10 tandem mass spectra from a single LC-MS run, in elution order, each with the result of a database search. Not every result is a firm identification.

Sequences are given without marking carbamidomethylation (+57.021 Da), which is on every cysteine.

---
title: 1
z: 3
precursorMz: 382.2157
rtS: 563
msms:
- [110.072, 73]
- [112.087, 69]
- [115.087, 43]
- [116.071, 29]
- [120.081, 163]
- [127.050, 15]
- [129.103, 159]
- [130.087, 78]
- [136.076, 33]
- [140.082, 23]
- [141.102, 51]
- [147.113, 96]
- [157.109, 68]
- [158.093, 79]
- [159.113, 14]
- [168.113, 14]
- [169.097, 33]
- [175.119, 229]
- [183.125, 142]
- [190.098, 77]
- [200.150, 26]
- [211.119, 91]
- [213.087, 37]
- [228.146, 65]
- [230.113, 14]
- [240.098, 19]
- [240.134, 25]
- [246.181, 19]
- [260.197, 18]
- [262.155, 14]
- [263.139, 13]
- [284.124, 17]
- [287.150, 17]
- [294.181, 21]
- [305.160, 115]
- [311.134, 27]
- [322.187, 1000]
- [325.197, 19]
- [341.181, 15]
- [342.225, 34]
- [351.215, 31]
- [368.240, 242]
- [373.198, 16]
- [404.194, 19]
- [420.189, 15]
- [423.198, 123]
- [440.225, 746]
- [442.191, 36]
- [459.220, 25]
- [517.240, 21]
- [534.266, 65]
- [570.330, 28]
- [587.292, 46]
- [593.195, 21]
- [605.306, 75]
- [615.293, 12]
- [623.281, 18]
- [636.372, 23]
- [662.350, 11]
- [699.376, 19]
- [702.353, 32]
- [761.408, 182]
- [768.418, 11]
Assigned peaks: 129.103 y1-H2O, 130.087 y1-NH3, 147.113 y1, 230.113 b4++, 240.134 b2-H2O, 260.197 y2, 294.181 y5++, 442.191 b4-NH3, 459.220 b4, 570.330 y5-NH3
Best candidate: KESNVQQALK
Estimated confidence: 0.90
Other contenders: none in contention
Formula: C48H85N15O17; Calculated mass: 1143.6248 Da; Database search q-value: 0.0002

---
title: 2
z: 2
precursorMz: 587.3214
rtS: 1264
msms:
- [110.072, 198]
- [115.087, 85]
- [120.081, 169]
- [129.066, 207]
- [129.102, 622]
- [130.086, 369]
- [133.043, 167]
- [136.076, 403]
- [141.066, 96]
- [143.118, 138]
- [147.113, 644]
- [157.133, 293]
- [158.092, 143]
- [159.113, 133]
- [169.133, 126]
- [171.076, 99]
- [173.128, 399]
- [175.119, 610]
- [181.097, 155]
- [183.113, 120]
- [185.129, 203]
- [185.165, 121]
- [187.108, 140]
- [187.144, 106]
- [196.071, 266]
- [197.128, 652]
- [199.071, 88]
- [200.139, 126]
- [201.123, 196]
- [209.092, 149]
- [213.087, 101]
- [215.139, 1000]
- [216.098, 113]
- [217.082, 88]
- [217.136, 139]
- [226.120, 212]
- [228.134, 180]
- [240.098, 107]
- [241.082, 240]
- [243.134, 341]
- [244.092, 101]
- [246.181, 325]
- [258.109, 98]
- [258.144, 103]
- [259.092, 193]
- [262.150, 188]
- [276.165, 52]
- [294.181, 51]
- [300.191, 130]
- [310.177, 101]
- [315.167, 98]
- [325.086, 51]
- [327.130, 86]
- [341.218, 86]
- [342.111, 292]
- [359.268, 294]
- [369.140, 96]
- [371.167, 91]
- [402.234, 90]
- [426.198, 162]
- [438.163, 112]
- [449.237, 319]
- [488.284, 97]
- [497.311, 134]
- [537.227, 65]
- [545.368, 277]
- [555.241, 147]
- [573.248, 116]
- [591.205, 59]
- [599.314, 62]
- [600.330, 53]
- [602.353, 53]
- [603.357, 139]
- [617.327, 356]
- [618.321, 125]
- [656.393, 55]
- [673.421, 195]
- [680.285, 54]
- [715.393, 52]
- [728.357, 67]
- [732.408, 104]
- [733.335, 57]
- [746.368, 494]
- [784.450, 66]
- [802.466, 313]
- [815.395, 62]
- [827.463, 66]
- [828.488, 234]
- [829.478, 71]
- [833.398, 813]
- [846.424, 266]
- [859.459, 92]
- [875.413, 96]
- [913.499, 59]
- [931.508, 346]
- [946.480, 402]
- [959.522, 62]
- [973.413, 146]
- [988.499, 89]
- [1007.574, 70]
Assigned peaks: 129.102 y1-H2O, 130.086 y1-NH3, 147.113 y1, 215.139 a2, 243.134 b2, 246.181 y2, 300.191 internal SVI, 315.167 internal QSV, 359.268 y3, 545.368 y5, 656.393 y6-NH3, 673.421 y6, 784.450 y7-H2O, 802.466 y7, 913.499 y8-H2O, 931.508 y8
Best candidate: ELEEQSVIVK
Estimated confidence: 0.99
Other contenders: none in contention
Formula: C51H88N12O19; Calculated mass: 1172.6289 Da; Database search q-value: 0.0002

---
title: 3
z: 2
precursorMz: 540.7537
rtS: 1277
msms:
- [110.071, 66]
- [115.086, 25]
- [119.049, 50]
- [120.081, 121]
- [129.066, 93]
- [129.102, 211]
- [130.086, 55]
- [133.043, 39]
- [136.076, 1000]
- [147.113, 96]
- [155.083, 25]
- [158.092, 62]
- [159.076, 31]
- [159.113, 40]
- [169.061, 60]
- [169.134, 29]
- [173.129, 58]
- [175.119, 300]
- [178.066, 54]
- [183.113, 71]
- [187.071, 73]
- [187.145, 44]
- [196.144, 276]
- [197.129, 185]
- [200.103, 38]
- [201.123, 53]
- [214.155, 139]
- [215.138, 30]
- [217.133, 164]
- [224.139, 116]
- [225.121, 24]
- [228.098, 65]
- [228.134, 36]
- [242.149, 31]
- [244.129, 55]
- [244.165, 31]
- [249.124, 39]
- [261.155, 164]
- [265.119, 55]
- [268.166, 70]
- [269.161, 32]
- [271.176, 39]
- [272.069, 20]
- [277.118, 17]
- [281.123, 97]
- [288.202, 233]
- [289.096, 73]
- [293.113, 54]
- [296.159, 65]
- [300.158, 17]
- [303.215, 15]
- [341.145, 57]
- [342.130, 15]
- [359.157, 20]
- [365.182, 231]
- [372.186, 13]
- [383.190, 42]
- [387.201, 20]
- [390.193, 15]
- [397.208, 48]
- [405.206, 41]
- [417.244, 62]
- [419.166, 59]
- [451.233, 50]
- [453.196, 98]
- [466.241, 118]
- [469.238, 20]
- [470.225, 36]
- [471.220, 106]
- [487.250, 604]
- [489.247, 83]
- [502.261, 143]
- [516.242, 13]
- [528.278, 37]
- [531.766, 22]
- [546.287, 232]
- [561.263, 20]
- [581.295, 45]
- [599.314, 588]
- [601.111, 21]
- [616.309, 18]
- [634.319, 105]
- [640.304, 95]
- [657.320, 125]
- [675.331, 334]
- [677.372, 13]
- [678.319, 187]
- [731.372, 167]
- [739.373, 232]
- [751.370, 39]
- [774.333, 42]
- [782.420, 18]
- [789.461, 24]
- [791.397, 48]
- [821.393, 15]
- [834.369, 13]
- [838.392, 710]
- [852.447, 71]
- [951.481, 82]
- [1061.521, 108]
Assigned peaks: 120.081 immonium F, 129.102 y1-H2O, 130.086 y1-NH3, 136.076 immonium Y, 147.113 y1, 159.076 a2, 169.061 b2-H2O, 187.071 b2, 244.129 y4++, 261.155 y2, 341.145 internal PEN, 372.186 y3-H2O, 390.193 y3, 469.238 y4-H2O, 470.225 y4-NH3, 471.220 internal PFPE, 487.250 y4, 616.309 y5-H2O, 634.319 y5, 731.372 y6
Best candidate: EGYPFPENK
Estimated confidence: 0.99
Other contenders: none in contention
Formula: C50H69N11O16; Calculated mass: 1079.4924 Da; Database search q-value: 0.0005

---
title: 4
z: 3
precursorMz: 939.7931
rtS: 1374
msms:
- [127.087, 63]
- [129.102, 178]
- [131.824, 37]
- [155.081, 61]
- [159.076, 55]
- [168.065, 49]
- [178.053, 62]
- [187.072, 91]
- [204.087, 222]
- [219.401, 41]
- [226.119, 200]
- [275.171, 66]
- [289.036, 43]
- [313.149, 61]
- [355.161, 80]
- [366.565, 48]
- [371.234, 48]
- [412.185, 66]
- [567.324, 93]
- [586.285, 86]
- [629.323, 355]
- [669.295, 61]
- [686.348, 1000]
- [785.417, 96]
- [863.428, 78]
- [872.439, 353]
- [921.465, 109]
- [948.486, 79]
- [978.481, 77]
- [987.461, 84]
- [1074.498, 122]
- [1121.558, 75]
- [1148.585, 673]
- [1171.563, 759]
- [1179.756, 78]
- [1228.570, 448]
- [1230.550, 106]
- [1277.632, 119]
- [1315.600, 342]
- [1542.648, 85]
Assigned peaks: 127.087 internal GP-CO, 129.102 y1-H2O, 155.081 internal GP, 159.076 a2, 187.072 b2, 226.119 internal PQ, 275.171 y3, 313.149 internal PQS, 355.161 internal PQE, 567.324 internal PKANVG, 586.285 y12++, 629.323 y6, 686.348 y7, 785.417 y8, 863.428 b19-H2O++, 872.439 y9, 987.461 y10, 1074.498 y11, 1121.558 b12, 1171.563 y12, 1228.570 y13, 1277.632 b14, 1315.600 y14
Best candidate: ADIGPAEGPKANVGPQSGPSDSVGPQEGAK
Estimated confidence: 0.90
Other contenders: none in contention
Formula: C118H189N35O45; Calculated mass: 2816.3577 Da; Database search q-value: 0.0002

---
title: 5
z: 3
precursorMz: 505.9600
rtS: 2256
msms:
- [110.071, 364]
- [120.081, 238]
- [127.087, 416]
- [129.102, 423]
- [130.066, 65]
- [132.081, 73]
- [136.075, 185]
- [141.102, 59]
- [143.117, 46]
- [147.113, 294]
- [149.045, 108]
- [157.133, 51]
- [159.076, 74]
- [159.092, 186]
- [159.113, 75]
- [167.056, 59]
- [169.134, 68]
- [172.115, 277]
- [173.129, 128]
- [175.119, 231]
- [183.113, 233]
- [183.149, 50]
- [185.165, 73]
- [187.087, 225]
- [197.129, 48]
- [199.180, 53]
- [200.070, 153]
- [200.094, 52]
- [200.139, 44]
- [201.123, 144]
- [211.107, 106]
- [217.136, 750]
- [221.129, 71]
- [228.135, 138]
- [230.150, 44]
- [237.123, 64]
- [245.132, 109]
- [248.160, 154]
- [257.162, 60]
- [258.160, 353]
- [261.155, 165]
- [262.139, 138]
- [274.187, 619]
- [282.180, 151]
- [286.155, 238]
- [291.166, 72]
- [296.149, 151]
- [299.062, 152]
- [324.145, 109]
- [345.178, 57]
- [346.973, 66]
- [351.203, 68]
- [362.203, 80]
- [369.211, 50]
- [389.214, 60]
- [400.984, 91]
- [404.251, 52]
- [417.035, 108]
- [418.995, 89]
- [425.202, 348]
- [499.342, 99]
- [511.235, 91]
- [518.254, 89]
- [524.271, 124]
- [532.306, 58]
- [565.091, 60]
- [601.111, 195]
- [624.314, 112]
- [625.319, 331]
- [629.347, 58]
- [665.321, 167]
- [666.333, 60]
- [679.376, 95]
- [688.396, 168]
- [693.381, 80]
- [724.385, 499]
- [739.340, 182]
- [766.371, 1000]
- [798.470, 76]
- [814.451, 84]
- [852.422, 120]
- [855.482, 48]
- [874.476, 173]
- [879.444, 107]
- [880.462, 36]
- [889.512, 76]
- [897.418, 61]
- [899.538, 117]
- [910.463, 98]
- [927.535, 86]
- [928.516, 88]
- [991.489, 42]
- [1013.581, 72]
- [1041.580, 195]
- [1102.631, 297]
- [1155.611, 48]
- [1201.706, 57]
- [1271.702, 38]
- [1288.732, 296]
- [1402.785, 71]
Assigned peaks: 120.081 immonium F, 129.102 y1-H2O, 147.113 y1, 200.139 a2, 211.107 b2-NH3, 228.135 b2, 230.150 y2-H2O, 248.160 y2, 345.178 y3-NH3, 362.203 y3, 532.306 y5, 679.376 y6, 693.381 y13-NH3++, 889.512 y8, 1013.581 a10, 1041.580 b10, 1102.631 y10, 1201.706 y11, 1271.702 y12-NH3, 1288.732 y12, 1402.785 y13
Best candidate: LNSVGRPIFGLNTK
Estimated confidence: 0.99
Other contenders: none in contention
Formula: C68H114N20O19; Calculated mass: 1514.8569 Da; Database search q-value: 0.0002
Likely also present: HWGGGLLGSK [z=2] - 291.166 y3, 324.145 b2, 404.251 y4, 688.396 y8, 874.476 y9

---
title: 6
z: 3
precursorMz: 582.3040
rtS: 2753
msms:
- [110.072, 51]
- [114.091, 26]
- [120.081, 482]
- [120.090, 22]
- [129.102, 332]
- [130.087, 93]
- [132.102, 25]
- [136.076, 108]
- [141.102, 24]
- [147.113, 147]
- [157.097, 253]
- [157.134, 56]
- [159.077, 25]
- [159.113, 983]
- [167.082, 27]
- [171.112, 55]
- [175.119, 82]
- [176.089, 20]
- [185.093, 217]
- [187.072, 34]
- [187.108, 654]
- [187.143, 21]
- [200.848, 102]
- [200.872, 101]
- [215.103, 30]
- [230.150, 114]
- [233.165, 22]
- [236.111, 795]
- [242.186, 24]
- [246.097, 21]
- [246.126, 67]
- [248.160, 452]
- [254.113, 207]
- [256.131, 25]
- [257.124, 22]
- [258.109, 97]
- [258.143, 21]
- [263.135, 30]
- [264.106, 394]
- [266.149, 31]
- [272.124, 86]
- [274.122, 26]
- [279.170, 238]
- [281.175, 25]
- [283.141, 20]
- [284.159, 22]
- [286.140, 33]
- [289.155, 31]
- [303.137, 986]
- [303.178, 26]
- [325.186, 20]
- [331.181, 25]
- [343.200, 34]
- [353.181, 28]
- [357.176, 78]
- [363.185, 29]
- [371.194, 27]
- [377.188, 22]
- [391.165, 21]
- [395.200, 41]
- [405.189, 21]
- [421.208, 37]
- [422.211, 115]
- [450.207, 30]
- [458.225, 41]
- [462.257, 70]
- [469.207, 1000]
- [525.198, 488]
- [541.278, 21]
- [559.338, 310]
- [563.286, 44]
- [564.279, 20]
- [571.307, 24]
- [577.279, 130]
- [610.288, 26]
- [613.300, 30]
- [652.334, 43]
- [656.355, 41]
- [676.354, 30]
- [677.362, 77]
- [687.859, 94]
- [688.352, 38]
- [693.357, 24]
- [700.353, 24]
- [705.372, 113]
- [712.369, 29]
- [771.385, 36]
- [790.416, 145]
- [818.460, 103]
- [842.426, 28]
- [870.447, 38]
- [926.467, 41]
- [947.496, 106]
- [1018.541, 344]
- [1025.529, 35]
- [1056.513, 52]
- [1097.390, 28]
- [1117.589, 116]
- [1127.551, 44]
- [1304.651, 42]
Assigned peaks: 129.102 y1-H2O, 130.087 y1-NH3, 147.113 y1, 157.097 a2, 167.082 b2-H2O, 185.093 b2, 230.150 y2-H2O, 248.160 y2, 254.113 b3-H2O, 258.109 internal AGE, 258.143 internal SVA, 266.149 internal PSV-H2O, 272.124 b3, 284.159 internal PSV, 286.140 internal GEV, 343.200 a4, 353.181 b4-H2O, 357.176 internal VAGE, 363.185 y3, 371.194 b4, 458.225 internal KDVD, 462.257 y4, 577.279 y5, 610.288 b7-H2O, 652.334 y12++, 687.859 y13++, 688.352 y6-NH3, 705.372 y6, 818.460 y7, 947.496 y8, 1018.541 y9, 1117.589 y10
Best candidate: SPSVAGEVAELKDVDTK
Estimated confidence: 0.99
Other contenders: none in contention
Formula: C74H125N19O29; Calculated mass: 1743.8891 Da; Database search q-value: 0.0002

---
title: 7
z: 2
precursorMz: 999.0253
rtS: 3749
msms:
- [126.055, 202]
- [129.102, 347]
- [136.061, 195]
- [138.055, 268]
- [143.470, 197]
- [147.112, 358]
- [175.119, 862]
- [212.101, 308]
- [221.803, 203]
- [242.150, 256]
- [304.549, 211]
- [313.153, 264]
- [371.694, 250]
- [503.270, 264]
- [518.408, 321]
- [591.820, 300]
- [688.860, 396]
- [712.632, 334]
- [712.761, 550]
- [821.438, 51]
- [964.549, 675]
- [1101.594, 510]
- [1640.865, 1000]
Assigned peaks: 175.119 y1, 242.150 b2, 313.153 internal PNT, 964.549 y8, 1101.594 y9, 1640.865 y14
Best candidate: LQDPNTNLHYLALESLR
Estimated confidence: 0.90
Other contenders: none in contention
Formula: C88H141N25O28; Calculated mass: 1996.0378 Da; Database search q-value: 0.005

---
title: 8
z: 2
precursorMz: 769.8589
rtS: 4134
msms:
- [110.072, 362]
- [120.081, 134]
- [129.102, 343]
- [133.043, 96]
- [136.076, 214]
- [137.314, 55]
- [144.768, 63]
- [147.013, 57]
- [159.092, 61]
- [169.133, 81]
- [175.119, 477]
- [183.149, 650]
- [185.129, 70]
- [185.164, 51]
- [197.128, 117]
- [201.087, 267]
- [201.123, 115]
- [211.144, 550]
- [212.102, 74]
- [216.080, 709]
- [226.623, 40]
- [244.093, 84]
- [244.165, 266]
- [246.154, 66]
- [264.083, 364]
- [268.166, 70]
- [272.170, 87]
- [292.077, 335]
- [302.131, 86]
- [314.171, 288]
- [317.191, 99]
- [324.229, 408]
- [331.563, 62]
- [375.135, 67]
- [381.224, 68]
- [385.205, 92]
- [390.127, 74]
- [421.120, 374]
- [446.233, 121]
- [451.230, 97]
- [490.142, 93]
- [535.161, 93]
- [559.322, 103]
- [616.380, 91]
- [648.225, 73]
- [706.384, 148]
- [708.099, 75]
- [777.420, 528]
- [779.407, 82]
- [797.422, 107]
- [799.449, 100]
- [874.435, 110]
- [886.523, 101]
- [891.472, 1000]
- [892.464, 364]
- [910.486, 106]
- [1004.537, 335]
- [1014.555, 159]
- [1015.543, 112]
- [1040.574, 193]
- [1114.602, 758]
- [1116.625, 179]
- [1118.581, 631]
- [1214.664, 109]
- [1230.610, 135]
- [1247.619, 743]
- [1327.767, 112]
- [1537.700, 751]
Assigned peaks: 120.081 immonium F, 133.043 a1, 175.119 y1, 246.154 y2, 264.083 a2, 292.077 b2, 314.171 internal LEA, 317.191 y3, 385.205 internal LEAA, 421.120 b3, 446.233 y4, 535.161 b4, 559.322 y5, 706.384 y6, 777.420 y7, 874.435 y8-NH3, 891.472 y8, 1004.537 y9, 1118.581 y10, 1230.610 y11-NH3, 1247.619 y11
Best candidate: CMENINAFLEAAR
Estimated confidence: 0.99
Other contenders: none in contention
Formula: C64H103N19O21S2; Calculated mass: 1537.7017 Da; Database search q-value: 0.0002

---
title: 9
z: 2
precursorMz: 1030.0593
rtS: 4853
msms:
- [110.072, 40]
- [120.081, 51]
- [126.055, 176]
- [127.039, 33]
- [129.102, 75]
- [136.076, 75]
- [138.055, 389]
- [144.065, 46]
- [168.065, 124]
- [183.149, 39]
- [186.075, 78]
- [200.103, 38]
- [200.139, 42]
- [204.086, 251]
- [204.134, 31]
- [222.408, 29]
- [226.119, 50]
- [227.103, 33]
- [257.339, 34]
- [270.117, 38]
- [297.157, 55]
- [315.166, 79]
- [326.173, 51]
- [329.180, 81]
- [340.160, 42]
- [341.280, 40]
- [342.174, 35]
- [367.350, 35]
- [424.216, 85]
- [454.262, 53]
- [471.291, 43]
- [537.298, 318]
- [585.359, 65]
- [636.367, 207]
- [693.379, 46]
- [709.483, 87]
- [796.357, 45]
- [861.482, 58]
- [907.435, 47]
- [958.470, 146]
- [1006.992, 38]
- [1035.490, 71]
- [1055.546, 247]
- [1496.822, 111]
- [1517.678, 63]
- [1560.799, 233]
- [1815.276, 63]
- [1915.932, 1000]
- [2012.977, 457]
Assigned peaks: 129.102 y1-H2O, 204.134 y2, 297.157 b3-H2O, 315.166 b3, 1496.822 y15-CH4SO, 1560.799 y15
Best candidate: VTNIAPGTVVTDM[Oxidation]ITNVLGK
Estimated confidence: 0.60
Other contenders: something unlisted, 0.40

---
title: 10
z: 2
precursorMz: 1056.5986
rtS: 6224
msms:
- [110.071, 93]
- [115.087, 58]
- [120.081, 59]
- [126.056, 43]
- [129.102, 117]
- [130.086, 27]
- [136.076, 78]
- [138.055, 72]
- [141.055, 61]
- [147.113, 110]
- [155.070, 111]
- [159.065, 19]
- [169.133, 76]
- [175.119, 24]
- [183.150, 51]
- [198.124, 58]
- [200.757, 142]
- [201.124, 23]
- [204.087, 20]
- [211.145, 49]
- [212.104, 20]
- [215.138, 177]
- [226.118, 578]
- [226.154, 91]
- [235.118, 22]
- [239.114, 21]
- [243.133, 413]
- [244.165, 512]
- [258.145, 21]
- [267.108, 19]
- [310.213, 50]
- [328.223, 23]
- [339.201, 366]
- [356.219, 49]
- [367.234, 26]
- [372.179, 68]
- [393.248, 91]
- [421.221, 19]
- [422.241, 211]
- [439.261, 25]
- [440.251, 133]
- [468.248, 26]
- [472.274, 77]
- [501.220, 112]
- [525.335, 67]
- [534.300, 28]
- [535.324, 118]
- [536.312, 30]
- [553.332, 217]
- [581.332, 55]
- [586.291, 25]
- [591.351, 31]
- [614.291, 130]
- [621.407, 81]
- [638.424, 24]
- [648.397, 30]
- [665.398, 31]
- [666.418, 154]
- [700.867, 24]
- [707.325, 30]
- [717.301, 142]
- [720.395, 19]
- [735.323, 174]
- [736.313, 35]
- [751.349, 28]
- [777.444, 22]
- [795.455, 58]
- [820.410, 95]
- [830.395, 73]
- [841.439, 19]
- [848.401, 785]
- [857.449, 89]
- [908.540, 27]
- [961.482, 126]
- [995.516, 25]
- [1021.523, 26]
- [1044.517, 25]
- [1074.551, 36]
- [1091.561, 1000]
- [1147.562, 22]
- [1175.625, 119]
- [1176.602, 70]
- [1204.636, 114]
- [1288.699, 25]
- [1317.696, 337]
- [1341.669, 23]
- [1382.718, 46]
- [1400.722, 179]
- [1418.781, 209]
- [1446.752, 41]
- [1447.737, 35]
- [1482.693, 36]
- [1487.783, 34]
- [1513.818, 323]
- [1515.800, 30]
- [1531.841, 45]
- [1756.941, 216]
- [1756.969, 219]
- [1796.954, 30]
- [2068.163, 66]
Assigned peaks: 110.071 immonium H, 120.081 immonium F, 129.102 y1-H2O, 130.086 y1-NH3, 147.113 y1, 215.138 a2, 226.154 y2-H2O, 243.133 b2, 244.165 y2, 328.223 a3, 339.201 internal IPQ, 356.219 b3, 372.179 internal PHH, 440.251 internal PQIT, 468.248 internal EIPQ, 501.220 internal PHHE, 553.332 a5, 581.332 b5, 591.351 y5, 666.418 internal PQITLI, 720.395 y6, 735.323 internal PHHESF, 777.444 b7-H2O, 795.455 b7, 857.449 y7, 908.540 b8, 1074.551 y9-NH3, 1091.561 y9, 1204.636 y10, 1418.781 y12, 1531.841 y13, 1756.969 y15
Best candidate: IEIPQITLIPHHESFIPK
Estimated confidence: 0.99
Other contenders: none in contention
Formula: C100H158N24O26; Calculated mass: 2111.1779 Da; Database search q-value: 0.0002

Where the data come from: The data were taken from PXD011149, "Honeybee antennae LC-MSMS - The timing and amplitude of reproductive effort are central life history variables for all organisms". Sample from Apis mellifera. The study asks why honey bees selected for royal jelly production raise far more queens, focusing on sensory differences in nurse bees. Antennal proteomes of nurse bees from unselected Italian bees and royal jelly bees (3 colonies each) were compared by label-free quantification. Nurse bee antennae homogenized in liquid nitrogen, urea/thiourea/CHAPS lysis, trypsin digestion, high pH reversed-phase fractionation into 7 fractions; nano-LC-MS/MS on Q Exactive HF with EASY-nLC 1200; label-free quantification in PEAKS. Digestion was done with trypsin.